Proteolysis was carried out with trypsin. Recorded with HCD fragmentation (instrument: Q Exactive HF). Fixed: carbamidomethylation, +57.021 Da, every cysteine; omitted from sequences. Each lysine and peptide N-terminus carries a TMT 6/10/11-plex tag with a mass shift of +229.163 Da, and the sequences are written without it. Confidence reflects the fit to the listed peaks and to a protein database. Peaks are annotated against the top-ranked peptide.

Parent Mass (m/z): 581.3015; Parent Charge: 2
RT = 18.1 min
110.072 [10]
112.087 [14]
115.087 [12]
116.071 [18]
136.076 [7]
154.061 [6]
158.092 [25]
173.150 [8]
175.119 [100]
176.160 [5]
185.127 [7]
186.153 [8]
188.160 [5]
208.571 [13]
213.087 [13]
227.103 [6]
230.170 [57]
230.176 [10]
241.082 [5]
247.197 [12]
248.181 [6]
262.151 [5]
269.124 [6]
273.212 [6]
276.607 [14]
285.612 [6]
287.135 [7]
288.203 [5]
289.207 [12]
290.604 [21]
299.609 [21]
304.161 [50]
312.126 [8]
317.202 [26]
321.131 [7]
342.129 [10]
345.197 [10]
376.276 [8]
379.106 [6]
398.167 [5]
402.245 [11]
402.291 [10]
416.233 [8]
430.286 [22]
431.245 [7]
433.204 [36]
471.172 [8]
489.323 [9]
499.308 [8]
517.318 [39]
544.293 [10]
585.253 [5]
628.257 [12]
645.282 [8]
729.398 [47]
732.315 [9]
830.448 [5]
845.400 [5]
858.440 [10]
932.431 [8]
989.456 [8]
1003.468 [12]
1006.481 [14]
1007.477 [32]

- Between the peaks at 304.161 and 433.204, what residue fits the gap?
  The gap comes to 129.043. The residue that fits is glutamate (E), residue mass 129.043.

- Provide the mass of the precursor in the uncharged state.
  (m/z − 1.00728) × 2 = 1160.588 Da.

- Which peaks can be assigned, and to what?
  {"175.119": "y_1", "304.161": "y_2", "433.204": "y_3", "645.282": "y_5", "732.315": "y_6", "845.400": "y_7", "317.202": "b_1", "430.286": "b_2", "517.318": "b_3", "729.398": "b_5", "858.440": "b_6", "158.092": "y_1-NH3", "287.135": "y_2-NH3", "628.257": "y_5-NH3", "499.308": "b_3-H2O", "289.207": "a_1", "402.291": "a_2", "489.323": "a_3", "830.448": "a_6", "213.087": "internal PD", "342.129": "internal PDE", "471.172": "internal PDEE", "112.087": "R-NH3 immonium", "230.170": "intact tag"}

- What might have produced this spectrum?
  SLSPDEER, 99%

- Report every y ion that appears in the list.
  y1, y2, y3, y5, y6 and y7.

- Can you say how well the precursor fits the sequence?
  Theoretical m/z = 581.3011, thus error = +0.7 ppm.

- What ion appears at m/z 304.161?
  The ion at m/z 304.161 is y_2, corresponding to the last 2 residues (ER), charge 1+.

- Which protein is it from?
  Telomere-associated protein RIF1 (RIF1, Q5UIP0), residues 2391 to 2398.